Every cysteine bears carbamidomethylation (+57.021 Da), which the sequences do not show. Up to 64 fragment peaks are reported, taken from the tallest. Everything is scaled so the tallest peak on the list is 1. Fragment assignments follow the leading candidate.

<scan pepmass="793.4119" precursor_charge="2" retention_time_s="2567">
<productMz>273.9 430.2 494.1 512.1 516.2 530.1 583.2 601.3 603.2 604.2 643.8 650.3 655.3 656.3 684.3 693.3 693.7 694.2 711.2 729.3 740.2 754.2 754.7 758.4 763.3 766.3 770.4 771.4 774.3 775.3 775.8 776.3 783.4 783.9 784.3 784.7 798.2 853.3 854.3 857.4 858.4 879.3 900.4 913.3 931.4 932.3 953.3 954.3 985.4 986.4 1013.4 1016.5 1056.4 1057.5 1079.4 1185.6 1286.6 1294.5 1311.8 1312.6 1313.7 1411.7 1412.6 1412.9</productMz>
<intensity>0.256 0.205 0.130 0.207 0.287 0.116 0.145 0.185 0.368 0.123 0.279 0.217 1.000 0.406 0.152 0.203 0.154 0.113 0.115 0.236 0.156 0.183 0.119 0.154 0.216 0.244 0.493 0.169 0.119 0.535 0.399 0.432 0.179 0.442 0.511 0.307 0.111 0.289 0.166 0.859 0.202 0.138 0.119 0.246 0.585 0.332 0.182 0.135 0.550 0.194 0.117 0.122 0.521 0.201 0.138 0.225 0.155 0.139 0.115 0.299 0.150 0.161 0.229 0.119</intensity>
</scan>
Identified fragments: y4 430.2 | y6 +PQ 655.3 | y7 +D 770.4 | y8 +S 857.4 | y9 +Q 985.4 | y10 +A 1056.4 | y11 +E 1185.6 | y12 +T 1286.6 | y12^2 643.8 | y13^2 +V 693.3 | b5 530.1 | b6 +A 601.3 | b7 +Q 729.3 | b9 +SD 931.4 | b13 1312.6 | b14 +V 1411.7 | b5-18 512.1 | b6-18 583.2 | b7-18 711.2 | b9-18 913.3 | b13-18 1294.5 | parent-18^2 784.3 | y6+i 656.3 | y7+i 771.4 | y8+i 858.4 | b9+i 932.3 | y9+i 986.4 | y10+i 1057.5 | b13+i 1313.7
Top candidate: SIVTEAQSDPQGVVR, probability 99%
Mods: none
Formula: C66H112N20O25
Theoretical neutral mass: 1584.8107 Da
Intensity explained: 56%
Observed mass: 1584.809 Da
Residues the ladder does not order: S1-I2, P10-Q11, G12-V13

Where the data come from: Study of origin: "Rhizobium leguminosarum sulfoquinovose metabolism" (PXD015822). Sample: Rhizobium cf. leguminosarum. Experimental condition: material: whole cell lysate; treatment: sulfoquinovose. Protein digestion was performed with trypsin. The measurements used LTQ Orbitrap Elite as the mass spectrometer and CID for fragmentation. MS2 resolution: low (0.5 m/z tolerance).